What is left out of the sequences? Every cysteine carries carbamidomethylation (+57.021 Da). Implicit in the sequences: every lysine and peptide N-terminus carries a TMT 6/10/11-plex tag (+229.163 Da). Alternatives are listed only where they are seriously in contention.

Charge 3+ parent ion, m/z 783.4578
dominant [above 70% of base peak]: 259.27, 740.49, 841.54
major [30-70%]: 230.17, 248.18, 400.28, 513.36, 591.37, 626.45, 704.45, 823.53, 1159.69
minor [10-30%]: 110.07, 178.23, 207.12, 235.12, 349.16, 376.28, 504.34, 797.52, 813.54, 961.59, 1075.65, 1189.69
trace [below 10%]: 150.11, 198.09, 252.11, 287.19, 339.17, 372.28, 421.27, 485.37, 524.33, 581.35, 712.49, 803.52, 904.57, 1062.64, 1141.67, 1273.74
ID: GLILNTPHNPTGTVLSQK (very high)
PTMs: only the fixed ones
Monoisotopic mass: 2347.3629 Da
Precursor mass error: -4.8 ppm
Share of listed intensity explained: 80%
Bond coverage: 16 of 17
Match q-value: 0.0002
Protein's organism: Bacillus subtilis
Observed mass: 2347.352 Da
Order not shown by the fragments: P7-H8
Matched peaks: y1 (376.28); y2 (504.34); y3 (591.37); y4 (704.45); y5 (803.52); y6 (904.57); y7 (961.59); y8 (1062.64); y9 (1159.69); y10 (1273.74); b1 (287.19); b2 (400.28); b3 (513.36); b4 (626.45); b5 (740.49); b6 (841.54); b8 (1075.65); b9 (1189.69); y9-H2O (1141.67); b6-H2O (823.53); a2 (372.28); a3 (485.37); a5 (712.49); a6 (813.54); int(PH-CO) (207.12); int(PH) (235.12); int(HN) (252.11); int(PHN) (349.16); H immonium (110.07); cleaved tag (230.17)

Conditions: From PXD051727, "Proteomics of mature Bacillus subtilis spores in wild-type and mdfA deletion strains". Species sampled: Bacillus subtilis PY79. Sample conditions: strain: PY79; material: mature spores; extract: high pH reversed-phase peptide fraction; fraction: 8. The digesting enzyme was trypsin. Spectra from Orbitrap Fusion.